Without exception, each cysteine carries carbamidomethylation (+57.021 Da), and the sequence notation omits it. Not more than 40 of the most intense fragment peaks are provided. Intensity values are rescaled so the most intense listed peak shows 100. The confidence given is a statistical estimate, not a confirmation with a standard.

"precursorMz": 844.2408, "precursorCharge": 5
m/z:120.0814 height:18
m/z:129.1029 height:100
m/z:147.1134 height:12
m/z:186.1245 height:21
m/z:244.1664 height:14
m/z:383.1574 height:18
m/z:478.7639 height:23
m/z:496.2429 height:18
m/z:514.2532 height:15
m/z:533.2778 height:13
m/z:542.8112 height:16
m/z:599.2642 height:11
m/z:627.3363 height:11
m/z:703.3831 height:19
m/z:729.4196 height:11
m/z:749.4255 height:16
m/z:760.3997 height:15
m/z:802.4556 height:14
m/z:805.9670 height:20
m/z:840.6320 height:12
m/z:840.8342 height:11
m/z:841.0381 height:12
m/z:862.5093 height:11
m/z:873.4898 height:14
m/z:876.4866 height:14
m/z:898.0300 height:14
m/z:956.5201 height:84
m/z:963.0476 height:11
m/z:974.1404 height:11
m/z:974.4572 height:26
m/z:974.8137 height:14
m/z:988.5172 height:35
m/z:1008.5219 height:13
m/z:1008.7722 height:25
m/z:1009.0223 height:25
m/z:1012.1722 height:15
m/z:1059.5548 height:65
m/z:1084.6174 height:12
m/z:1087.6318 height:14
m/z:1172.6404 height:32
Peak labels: {"956.5201": "y9", "478.7639": "y9^2+", "186.1245": "b2", "805.9670": "y15^2+", "120.0814": "imm. F", "749.4255": "y14^2+", "542.8112": "y10^2+", "760.3997": "y7", "898.0300": "y17^2+", "840.6320": "prec-17^5+", "1084.6174": "y10", "841.0381": "prec-17^5+ M+2", "840.8342": "prec-17^5+ M+1", "862.5093": "y16^2+", "974.1404": "b27^3+"}
Peptide: GKGGTQVDTEIEEKDEETKAFEALLSNIVKPVASDIQAR with an M+1 precursor (60%); alternatively none of these (40%)
Neutral mass: 4216.168 Da (M+1 peak)

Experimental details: Origin (species): Homo sapiens. Sample details: material: bladder tissue; method: LC-MS/MS, Q Exactive HF. The peptides come from proteins digested with trypsin. Dissociation method: HCD.